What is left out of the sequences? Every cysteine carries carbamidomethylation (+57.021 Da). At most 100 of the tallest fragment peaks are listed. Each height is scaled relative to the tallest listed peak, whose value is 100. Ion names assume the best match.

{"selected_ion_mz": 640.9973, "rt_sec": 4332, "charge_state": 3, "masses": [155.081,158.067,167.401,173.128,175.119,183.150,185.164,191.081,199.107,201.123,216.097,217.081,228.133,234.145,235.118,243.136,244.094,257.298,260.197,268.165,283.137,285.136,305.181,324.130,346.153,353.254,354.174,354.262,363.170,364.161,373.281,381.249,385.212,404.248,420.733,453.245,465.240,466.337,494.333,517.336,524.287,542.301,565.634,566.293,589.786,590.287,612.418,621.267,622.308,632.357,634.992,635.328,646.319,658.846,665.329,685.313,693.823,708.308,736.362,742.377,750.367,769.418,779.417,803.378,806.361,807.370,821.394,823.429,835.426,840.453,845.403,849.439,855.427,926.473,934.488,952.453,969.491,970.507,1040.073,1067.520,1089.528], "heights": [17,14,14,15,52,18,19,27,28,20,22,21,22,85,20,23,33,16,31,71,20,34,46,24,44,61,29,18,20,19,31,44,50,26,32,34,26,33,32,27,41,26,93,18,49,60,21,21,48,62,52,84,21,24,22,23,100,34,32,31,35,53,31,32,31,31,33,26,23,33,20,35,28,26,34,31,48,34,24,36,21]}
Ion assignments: 234.145: y2; 305.181: y3; 404.248: y4; 517.336: y5; 632.357: y6; 769.418: y7; 385.212: y7++; 840.453: y8; 420.733: y8++; 969.491: y9; 779.417: y14++; 565.634: y15+++; 364.161: b3; 823.429: y8-NH3; 346.153: b3-H2O; 708.308: b6-H2O; 821.394: b7-H2O; 934.488: b8-H2O; 693.823: b12-H2O++; 750.367: b13-H2O++; 835.426: b15-H2O++; 199.107: a2; 634.992: prec-H2O+++; 635.328: prec-NH3+++; 324.130: internal-AHD
Sequence: EPHFQSLLEAHDIVASK 99%
Mods: none
Chemical formula: C86H133N23O27
Calculated mass: 1919.9741 Da
Precursor mass error: -2.1 ppm
Matched intensity: 41%
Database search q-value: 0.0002
Residues whose order the peaks leave open: E1-P2, F4-L8, S16-K17

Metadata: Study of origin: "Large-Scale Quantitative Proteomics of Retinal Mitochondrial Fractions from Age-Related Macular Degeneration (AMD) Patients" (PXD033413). Source species: Homo sapiens. Sample conditions: material: retinal pigment epithelium, organelle-enriched fraction; clinical group: early AMD (Minnesota Grading System stage 2). Digestion was done with trypsin. Data were collected on Orbitrap Fusion Lumos.